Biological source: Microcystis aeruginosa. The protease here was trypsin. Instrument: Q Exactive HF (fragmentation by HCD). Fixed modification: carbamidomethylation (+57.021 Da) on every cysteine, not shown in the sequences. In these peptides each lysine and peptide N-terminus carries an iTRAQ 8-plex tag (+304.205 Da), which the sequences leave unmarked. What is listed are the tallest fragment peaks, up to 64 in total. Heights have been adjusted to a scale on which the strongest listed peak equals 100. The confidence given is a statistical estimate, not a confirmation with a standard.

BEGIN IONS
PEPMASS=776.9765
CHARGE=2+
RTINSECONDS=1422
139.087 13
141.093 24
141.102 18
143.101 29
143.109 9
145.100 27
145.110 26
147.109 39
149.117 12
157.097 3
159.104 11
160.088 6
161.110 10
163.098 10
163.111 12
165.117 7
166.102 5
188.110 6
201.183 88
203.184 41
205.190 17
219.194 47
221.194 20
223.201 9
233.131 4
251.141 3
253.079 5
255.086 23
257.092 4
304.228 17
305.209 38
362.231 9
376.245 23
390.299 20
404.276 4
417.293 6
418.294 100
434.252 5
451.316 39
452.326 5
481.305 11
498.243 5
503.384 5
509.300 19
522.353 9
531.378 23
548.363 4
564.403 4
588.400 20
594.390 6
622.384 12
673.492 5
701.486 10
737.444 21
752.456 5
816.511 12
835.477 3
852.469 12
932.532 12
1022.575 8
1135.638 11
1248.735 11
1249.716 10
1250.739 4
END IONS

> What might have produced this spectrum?
LIGIDSQAK
Probability correct: 0.99

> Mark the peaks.
418.29 b1 | 451.32 y1 | 305.21 cleaved tag | 531.38 b2 | 737.44 y4 | 390.30 a1 | 588.40 b3 | 852.47 y5 | 816.51 b5 | 701.49 b4 | 522.35 y2 | 1022.58 y7 | 503.38 a2 | 673.49 a4

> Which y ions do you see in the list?
y1, y2, y4, y5 and y7.

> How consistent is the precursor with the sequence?
m/z calculated: 776.9796. Resulting error: -3.9 ppm.